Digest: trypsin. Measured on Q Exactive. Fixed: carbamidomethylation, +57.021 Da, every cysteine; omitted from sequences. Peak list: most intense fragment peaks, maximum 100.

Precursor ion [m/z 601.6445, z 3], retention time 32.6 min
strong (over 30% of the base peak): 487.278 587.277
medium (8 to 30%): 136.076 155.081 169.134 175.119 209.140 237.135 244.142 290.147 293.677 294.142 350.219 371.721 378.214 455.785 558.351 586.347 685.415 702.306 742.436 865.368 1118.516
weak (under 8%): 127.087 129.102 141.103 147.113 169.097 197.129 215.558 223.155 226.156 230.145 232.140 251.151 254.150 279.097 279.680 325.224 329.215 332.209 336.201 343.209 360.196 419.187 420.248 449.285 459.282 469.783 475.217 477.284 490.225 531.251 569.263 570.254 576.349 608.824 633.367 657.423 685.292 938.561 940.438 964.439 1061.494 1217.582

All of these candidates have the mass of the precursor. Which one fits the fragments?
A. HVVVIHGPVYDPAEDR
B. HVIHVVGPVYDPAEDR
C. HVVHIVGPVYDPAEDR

B
Looking at matched b and y ions, we get 22 for A, 27 for B and 25 for C.

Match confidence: 0.99
Interpreted peaks: y5+ (587.277) | b4+ (487.278) | y7+ (865.368) | b4++ (244.142) | b5+ (586.347) | y1+ (175.119) | internal-PV-CO (169.134) | y10+ (1118.516) | internal-GP (155.081) | b7++ (371.721) | b5++ (293.677) | y5++ (294.142) | b3+ (350.219) | b6+ (685.415) | y6+ (702.306) | imm Y (136.076) | b2+ (237.135) | b7+ (742.436) | y2+ (290.147) | a2+ (209.140) | a5+ (558.351) | y8+ (964.439) | internal-VGP (254.150) | a4+ (459.282) | y9+ (1061.494) | y4+ (490.225) | b9++ (469.783) | b8++ (420.248) | internal-PV (197.129) | internal-GP-CO (127.087) | b3-H2O+ (332.209) | y5-NH3+ (570.254) | b9+ (938.561) | internal-VIHV (449.285) | internal-IH (251.151) | y11+ (1217.582) | y9++ (531.251) | internal-PVYD (475.217) | a6+ (657.423) | y3+ (419.187) | b6++ (343.209) | b11++ (608.824) | internal-HVV (336.201) | internal-PA (169.097) | y5-H2O+ (569.263) | internal-PA-CO (141.103) | internal-IH-CO (223.155) | internal-YD (279.097)